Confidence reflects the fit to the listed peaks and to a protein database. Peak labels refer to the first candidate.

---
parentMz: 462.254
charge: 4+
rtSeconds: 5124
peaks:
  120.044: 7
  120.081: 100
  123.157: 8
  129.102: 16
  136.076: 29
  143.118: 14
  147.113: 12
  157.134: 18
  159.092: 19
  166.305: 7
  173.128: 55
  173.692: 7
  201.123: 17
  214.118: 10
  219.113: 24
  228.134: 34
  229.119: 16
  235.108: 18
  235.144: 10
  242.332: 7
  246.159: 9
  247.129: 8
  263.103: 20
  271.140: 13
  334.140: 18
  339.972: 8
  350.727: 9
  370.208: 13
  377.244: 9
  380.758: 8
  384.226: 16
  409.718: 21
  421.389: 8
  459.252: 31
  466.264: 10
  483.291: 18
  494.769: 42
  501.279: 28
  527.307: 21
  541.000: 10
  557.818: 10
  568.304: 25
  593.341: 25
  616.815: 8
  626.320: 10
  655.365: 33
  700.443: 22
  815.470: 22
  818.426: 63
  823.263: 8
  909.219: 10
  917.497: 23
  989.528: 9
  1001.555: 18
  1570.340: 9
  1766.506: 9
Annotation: 120.081 immonium F | 129.102 y1-H2O+ | 136.076 immonium Y | 147.113 y1+ | 201.123 internal LD-CO | 214.118 internal NV | 219.113 internal FA | 228.134 b2+ | 229.119 internal LD | 235.108 internal DF-CO | 263.103 internal DF | 271.140 internal NVG | 334.140 internal DFA | 370.208 internal NVGV | 384.226 b4+ | 409.718 y6++ | 459.252 y7++ | 466.264 b5-NH3+ | 483.291 b5+ | 494.769 y8++ | 527.307 y4+ | 568.304 y9++ | 616.815 y10-H2O++ | 655.365 y5+ | 818.426 y6+ | 917.497 y7+
ID: INVGVLDFAVYQSRHK
Confidence in the match: 0.99
Alternatives: -
PTMs: none; Chemical formula: C84H132N24O23; Share of listed intensity explained: 62%; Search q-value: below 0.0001; Protein match: Tetratricopeptide repeat protein 14 homolog isoform X1 (LOC113501474, A0A7E5WCR3); Protein positions: 37-52; Organism: Trichoplusia ni; Measured neutral mass: 1844.987 Da; Stretches of unproven order: I1-N2, V3-G4, L6-D7, S13-H15

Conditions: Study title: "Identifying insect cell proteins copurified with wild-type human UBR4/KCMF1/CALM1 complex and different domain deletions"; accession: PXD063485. The origin of the sample is Trichoplusia ni. The sample: strain: High Five cells; material: purified recombinant human UBR4/KCMF1/CALM1 complex with copurified insect proteins; extract: HisTrap affinity and size-exclusion purification. Digestion enzyme: trypsin. Instrument: Orbitrap Exploris 480; fragmentation: HCD.